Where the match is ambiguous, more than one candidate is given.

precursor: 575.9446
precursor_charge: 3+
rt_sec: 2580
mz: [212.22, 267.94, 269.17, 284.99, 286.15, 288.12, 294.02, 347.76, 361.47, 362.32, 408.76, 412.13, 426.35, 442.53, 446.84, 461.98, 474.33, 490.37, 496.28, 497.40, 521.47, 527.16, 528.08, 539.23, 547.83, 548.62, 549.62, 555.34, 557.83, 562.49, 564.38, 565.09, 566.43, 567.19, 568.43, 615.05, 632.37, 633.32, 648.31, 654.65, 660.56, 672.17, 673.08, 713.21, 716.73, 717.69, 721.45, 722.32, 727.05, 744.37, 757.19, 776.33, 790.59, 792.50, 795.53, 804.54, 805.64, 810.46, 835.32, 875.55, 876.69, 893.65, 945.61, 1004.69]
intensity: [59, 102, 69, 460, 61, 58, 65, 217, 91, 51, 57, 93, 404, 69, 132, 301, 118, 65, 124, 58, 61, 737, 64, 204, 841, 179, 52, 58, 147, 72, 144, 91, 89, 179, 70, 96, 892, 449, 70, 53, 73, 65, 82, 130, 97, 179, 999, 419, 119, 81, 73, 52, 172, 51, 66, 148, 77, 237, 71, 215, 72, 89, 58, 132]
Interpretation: FHVNSHEAGDPQLFK
P(correct): 99%
Mods: none
Molecular formula: C78H112N22O23
Theoretical neutral mass: 1724.8271 Da
Precursor error: -8.7 ppm
Intensity explained: 55%
Bonds covered: 12 of 14
Source protein: Zinc finger protein 335 (ZNF335, Q9H4Z2)
Taxon: Homo sapiens
Residues the ladder does not order: S5-H6, P11-Q12
Annotated peaks: 426.35 is b7^2 | 461.98 is b8^2 | 490.37 is b9^2 | 527.16 is y14^3 | 547.83 is b10^2 | 567.19 is b5-18 | 615.05 is y11^2 | 632.37 is y5 | 633.32 is y5 M+1 | 660.56 is b12^2 | 672.17 is y12^2 | 716.73 is b13^2 | 721.45 is y13^2 | 790.59 is b14^2 | 804.54 is y7 | 805.64 is y7 M+1 | 875.55 is y8 | 876.69 is y8 M+1 | 1004.69 is y9

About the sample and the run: The analysed material came from Homo sapiens. The enzyme used for digestion was trypsin. Mass spectrometer LTQ Orbitrap Velos, fragmentation CID. Fragment tolerance: 0.5 m/z.